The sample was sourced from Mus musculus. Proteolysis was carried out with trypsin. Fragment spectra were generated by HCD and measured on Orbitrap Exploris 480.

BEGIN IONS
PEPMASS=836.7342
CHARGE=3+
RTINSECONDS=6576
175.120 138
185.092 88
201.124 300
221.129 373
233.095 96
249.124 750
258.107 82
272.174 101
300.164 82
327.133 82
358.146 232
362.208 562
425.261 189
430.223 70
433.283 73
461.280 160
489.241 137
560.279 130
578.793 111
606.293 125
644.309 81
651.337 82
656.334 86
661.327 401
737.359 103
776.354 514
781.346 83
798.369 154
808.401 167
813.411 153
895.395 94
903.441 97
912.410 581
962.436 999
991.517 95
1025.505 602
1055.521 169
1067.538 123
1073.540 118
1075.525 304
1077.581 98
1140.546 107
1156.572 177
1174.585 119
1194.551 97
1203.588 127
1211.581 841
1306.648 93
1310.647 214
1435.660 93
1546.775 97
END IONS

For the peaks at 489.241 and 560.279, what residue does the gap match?
That is a gap of 71.038, so it matches alanine (A) (residue mass 71.037).

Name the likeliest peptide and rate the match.
EVM(ox)VDDRLVTMQIWDTAGQER
Estimated confidence: 99%
Could also be: none in contention

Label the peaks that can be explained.
y8	962.436
y7	776.354
y6	661.327
y9	1075.525
a2	201.124
b3-H2O	358.146
b10-H2O	1156.572
b9-H2O	1055.521
y1	175.120
y4	489.241
y5	560.279
y10	1203.588
b10	1174.585
b9	1073.540
b10-H2O^2	578.793
y19^2	1140.546
b13	1546.775
y12	1435.660
y6-NH3	644.309
Likely co-fragmented peptide: TFLVWINEEDHLR [z=2] - b2 249.124, b3 362.208, y3 425.261, b4 461.280, y8 1025.505, y9 1211.581, y10 1310.647